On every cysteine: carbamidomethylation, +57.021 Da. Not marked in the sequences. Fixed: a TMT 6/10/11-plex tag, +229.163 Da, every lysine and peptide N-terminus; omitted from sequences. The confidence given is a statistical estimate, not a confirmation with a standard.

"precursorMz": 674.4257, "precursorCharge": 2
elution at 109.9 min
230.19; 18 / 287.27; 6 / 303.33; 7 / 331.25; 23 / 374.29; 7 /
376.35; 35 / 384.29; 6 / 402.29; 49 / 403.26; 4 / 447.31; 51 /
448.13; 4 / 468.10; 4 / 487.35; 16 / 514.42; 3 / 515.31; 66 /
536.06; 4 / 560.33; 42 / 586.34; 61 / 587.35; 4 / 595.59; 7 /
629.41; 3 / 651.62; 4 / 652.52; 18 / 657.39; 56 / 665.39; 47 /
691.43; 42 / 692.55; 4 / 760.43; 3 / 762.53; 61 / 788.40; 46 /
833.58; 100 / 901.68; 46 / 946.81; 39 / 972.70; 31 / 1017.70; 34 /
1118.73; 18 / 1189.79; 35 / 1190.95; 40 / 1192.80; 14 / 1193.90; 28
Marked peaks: 376.35 y1 +K | 447.31 y2 +A | 560.33 y3 +L | 691.43 y4 +M | 762.53 y5 +A | 833.58 y6 +A | 946.81 y7 +I | 1017.70 y8 +A | 331.25 b1 +T | 402.29 b2 +A | 515.31 b3 +I | 586.34 b4 +A | 657.39 b5 +A | 788.40 b6 +M | 901.68 b7 +L | 972.70 b8 +A | 384.29 b2-18 | 303.33 a1 | 374.29 a2 | 487.35 a3 | 629.41 a5 | 760.43 a6 | 665.39 prec-18^2 | 403.26 b2+i | 448.13 y2+i | 587.35 b4+i | 692.55 y4+i
Possible peptides:
1. TAIAAMLAK (prob. 99%)
Mods: only the fixed ones | Molecular formula: C55[13C]8H112N12[15N]2O15S | Theoretical neutral mass: 1346.8361 Da | Intensity explained: 82% | Cleavages seen: 8 of 8 | From protein: Vesicle-fusing ATPase (PAPYR_9961, A0ABQ8U9R8) | Protein positions: 192-200 | Protein's organism: Paratrimastix pyriformis | Residues the ladder does not order: none

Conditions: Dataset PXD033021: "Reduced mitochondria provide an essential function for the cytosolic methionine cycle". The origin of the sample is Paratrimastix pyriformis. Conditions of this sample: material: cells; tmt channels: differential centrifugation subcellular fractions (LOPIT). Protease: trypsin. The instrument in this experiment was Orbitrap Fusion; ions were fragmented by CID. Low-resolution MS/MS; allow 0.5 m/z on fragment masses.